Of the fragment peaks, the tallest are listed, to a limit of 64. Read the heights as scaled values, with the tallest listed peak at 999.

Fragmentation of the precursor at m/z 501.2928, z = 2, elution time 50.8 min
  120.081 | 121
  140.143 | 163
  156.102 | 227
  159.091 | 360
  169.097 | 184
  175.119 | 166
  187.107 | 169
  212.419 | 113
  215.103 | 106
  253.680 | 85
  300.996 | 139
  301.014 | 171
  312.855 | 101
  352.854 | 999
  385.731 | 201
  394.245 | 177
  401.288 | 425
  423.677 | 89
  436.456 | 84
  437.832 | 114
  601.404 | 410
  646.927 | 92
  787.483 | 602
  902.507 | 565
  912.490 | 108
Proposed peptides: {"VDWK[Lactyl]IIR": "good, 90%"}
Chemical formula: C47H76N12O12 | Cleavages seen: 5 of 6 | Observed mass: 1000.571 Da | Residues whose order the peaks leave open: none
Interpreted peaks: y1 (175.119), y3 (401.288), y4 (601.404), y5 (787.483), y5^2+ (394.245), y6 (902.507), b2 (215.103), y5-NH3^2+ (385.731), a2 (187.107), W immonium (159.091)

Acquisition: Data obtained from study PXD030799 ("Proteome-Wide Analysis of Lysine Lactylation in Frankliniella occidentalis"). The specimen is from Frankliniella sp. BIOUG14947-G11. Sample details: material: whole insect; extract: anti-lactyllysine immunoaffinity enrichment. Digestion protease: trypsin. Precursors were fragmented using HCD; instrument: Q Exactive HF.